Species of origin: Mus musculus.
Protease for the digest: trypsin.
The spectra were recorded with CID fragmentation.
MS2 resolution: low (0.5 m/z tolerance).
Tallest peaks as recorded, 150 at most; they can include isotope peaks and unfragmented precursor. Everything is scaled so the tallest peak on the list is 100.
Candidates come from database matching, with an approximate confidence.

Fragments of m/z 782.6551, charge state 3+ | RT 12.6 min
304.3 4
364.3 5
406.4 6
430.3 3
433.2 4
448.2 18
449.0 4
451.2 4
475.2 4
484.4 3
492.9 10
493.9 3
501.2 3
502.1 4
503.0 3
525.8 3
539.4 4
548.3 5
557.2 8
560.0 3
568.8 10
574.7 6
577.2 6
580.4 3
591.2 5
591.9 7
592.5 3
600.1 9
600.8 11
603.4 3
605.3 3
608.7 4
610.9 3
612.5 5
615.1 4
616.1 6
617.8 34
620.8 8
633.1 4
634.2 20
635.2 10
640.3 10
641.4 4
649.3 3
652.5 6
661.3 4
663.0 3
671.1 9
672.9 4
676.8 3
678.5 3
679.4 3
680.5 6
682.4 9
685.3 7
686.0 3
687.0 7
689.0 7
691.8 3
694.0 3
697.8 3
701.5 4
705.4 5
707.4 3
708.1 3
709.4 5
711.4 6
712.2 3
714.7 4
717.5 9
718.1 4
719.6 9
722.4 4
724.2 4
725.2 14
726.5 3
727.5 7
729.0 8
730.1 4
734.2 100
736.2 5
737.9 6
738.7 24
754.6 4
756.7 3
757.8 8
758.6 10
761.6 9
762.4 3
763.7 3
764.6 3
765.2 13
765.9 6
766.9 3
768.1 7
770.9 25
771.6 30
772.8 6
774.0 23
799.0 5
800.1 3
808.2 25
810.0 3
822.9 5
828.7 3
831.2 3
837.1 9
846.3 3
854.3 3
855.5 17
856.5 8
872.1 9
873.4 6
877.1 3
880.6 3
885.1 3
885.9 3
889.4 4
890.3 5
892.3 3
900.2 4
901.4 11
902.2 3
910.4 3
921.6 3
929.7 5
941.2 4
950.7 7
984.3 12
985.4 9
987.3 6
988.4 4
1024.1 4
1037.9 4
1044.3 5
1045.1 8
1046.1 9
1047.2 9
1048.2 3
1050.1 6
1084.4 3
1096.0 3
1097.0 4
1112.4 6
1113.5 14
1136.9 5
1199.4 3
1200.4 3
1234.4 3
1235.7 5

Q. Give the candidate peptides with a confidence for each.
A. (tmtpro)-TSFSQEQSC(cam)DS(ph)AGEGSER
How sure: 0.95

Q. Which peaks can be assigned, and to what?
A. y4 at 448.2, y4 iso1 at 449.0, y11-H3PO4++ at 568.8, y5 at 577.2, y11++ at 617.8, y6 at 634.2, y6 iso1 at 635.2, b3 at 640.3, b3 iso1 at 641.4, b10-H2O++ at 729.0, b12-H3PO4++ at 808.2, b5 at 855.5, b5 iso1 at 856.5, y8 at 872.1, b6 at 984.3, b6 iso1 at 985.4, y9 at 987.3, y9 iso1 at 988.4, b7 at 1112.4, b8 at 1199.4, y11 at 1234.4

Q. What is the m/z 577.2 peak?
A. For m/z 577.2, the assignment is y5: the last 5 residues (EGSER), charge 1+.

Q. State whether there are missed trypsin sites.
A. The peptide contains none.

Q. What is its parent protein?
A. Rho GTPase-activating protein 12 (Arhgap12, Q8C0D4), residues 189 to 206.

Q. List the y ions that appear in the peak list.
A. y4, y5, y6, y8, y9 and y11.